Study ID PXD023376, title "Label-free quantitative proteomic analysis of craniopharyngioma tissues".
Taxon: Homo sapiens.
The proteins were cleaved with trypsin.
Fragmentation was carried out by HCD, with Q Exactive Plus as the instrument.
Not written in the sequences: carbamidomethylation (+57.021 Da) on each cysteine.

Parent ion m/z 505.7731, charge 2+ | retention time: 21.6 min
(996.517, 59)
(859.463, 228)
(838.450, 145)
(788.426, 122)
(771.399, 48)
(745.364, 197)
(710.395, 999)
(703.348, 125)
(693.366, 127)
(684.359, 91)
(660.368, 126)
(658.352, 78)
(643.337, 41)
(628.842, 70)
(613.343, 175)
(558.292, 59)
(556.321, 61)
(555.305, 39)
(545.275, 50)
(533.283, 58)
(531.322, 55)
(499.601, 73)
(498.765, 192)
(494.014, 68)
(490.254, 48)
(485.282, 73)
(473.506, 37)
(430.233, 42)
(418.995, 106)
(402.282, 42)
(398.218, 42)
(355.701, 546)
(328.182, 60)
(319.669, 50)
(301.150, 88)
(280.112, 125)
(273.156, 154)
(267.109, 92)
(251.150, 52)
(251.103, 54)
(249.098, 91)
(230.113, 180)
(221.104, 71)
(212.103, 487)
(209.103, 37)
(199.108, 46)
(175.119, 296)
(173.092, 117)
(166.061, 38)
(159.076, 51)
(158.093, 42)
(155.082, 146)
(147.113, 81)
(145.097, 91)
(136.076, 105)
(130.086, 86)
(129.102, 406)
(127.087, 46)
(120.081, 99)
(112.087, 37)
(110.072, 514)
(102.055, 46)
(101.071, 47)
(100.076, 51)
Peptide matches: {"ATGAPGAGPGVR": "99%"}
PTMs: none
Chemical formula: C42H71N15O14
Calculated mass: 1009.5305 Da
Matched intensity: 47%
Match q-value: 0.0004
Species: Homo sapiens
Measured neutral mass: 1009.532 Da
Peaks accounted for:
immonium R-NH3: 112.087
a2: 145.097
b2-H2O: 155.082
y1-NH3: 158.093
int. TG: 159.076
b2: 173.092
y1: 175.119
b3-H2O: 212.103
b3: 230.113
a4: 273.156
b4: 301.150
y8++: 355.701
y5: 485.282
y6: 556.321
y7: 613.343
y8-NH3: 693.366
y8: 710.395
y10: 838.450